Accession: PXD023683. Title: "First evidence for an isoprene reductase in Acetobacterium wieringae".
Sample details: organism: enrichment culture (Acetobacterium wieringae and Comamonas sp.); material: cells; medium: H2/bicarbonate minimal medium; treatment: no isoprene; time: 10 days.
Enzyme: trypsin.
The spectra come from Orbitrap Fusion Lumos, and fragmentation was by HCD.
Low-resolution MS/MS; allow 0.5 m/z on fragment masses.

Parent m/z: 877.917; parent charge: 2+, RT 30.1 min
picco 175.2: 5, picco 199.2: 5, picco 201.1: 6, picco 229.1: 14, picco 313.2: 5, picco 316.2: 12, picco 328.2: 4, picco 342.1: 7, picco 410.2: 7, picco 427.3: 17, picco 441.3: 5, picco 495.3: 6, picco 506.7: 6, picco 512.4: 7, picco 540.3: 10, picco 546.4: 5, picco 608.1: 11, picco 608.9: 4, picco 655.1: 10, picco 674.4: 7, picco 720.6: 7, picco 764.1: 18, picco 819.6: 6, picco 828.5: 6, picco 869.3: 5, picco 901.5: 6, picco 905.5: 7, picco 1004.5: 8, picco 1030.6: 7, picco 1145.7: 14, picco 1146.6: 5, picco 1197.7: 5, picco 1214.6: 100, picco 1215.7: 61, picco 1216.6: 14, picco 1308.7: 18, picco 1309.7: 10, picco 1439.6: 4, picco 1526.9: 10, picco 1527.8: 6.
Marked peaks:
* 764.1 = y12²⁺
* 1308.7 = y10
* 229.1 = b2
* 1145.7 = y9
* 316.2 = b3
* 655.1 = y10²⁺
* 1526.9 = y12
* 1309.7 = y10 isotope
* 1030.6 = y8
* 720.6 = y11²⁺
* 674.4 = y5
* 201.1 = a2
* 828.5 = y13²⁺
* 901.5 = y7
* 1527.8 = y12 isotope
* 1146.6 = y9 isotope
* 175.2 = y1
* 546.4 = y4
* 1439.6 = y11
Sequence: VESMYDEQVKELER
Match probability: 0.99
Competing matches: none
Molecular formula: C74H119N19O28S; Monoisotopic mass: 1753.8193 Da; Share of listed intensity explained: 36%; Backbone bonds with an ion: 10 of 13; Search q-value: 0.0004